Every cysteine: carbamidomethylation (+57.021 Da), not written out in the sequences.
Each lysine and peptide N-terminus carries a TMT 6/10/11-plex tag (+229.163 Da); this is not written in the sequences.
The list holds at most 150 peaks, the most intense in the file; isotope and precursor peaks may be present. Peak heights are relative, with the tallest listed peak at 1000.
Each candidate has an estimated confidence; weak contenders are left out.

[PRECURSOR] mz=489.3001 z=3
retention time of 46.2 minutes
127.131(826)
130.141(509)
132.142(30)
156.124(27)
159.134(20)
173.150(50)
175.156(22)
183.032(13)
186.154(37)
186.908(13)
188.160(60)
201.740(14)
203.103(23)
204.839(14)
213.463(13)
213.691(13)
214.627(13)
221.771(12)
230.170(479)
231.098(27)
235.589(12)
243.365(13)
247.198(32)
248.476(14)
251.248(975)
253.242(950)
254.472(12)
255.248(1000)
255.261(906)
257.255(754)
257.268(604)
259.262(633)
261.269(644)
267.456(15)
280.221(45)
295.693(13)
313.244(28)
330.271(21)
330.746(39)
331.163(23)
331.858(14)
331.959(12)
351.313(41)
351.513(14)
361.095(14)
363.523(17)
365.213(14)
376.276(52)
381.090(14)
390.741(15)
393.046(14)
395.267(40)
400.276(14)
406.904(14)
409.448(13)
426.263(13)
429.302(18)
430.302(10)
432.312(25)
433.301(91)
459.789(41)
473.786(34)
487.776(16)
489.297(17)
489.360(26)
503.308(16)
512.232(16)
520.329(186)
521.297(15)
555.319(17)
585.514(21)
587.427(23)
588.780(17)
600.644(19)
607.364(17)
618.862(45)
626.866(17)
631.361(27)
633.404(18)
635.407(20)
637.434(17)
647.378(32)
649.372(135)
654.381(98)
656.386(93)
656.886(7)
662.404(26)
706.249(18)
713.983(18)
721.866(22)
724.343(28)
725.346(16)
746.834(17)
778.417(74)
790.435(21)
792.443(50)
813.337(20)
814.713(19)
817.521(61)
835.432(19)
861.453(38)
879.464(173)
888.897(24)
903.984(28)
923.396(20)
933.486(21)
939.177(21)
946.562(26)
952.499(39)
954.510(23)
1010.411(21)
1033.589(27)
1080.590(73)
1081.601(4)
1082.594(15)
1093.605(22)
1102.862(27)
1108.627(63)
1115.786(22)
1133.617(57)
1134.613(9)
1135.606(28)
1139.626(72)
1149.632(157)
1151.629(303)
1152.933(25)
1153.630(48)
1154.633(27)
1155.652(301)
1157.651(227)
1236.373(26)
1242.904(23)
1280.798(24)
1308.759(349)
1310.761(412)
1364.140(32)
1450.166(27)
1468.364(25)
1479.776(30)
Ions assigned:
ion	m/z
y1	376.276
y2	433.301
y3	520.329
y4	649.372
y5	778.417
y6	879.464
b1	587.427
b3	817.521
b4	946.562
b4^2+	473.786
b5	1033.589
y3-NH3	503.308
y4-H2O	631.361
y6-H2O	861.453
parent^3+	489.297
tag ion	230.170
reporter ion	127.131
reporter ion	130.141
Leading candidate: KTEESGK [good, 90%]
Mods: only the fixed ones; Matched intensity: 20%; Bond coverage: 6 of 6; Organism: Mytilus galloprovincialis; Neutral mass: 1464.878 Da; Order taken from the database: none

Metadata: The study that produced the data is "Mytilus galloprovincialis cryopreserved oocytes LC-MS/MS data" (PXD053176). The biological source of the sample is Mytilus galloprovincialis. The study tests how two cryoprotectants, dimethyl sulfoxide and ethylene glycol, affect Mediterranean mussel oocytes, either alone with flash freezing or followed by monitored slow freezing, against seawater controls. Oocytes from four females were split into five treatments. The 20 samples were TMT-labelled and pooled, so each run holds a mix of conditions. The sample: material: oocytes; multiplexed conditions: seawater control, DMSO 1.5 M, ethylene glycol 1.5 M, each cryoprotectant with flash freezing or monitored slow freezing; fraction: 4. The protein sample was treated with trypsin for digestion. Measurements were performed with LTQ Orbitrap Elite as the instrument.